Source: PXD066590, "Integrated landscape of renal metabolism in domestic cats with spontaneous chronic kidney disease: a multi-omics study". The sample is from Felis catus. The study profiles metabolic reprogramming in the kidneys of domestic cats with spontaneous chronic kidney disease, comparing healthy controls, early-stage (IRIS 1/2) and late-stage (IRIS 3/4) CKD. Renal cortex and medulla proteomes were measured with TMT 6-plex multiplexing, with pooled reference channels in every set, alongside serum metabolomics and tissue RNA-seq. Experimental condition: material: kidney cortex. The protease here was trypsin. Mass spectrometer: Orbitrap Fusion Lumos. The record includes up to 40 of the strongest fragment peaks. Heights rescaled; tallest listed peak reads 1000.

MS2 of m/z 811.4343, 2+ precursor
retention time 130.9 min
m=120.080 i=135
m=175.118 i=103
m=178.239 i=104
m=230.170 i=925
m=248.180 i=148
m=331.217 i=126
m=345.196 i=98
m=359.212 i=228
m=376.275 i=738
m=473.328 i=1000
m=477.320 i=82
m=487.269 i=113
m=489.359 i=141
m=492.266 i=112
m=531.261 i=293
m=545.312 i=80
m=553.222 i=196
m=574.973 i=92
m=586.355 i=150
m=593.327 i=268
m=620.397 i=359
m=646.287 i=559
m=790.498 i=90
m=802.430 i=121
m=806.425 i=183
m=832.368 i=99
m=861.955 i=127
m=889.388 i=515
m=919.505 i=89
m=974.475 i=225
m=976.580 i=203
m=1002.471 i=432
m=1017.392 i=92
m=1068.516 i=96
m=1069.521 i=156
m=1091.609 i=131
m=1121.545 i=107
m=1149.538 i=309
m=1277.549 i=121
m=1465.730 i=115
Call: [+229.1629]-EGDDWGIFPK[+229.1629]
ID confidence: 99%
Alternatives: none
Calculated mass: 1620.8554 Da
Matched intensity: 71%
Bonds covered: 8 of 9
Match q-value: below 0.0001
Residues the ladder does not order: G2-D3
Fragment assignments: imm F 120.08, intact tag 230.17, a1 331.22, b1 359.21, y1 376.28, y2 473.33, b3 531.26, y3 620.40, b4 646.29, y5 790.50, precursor-H2O^2 802.43, b5 832.37, b6 889.39, a7 974.48, y6 976.58, b7 1002.47, y7 1091.61, a8 1121.55, b8 1149.54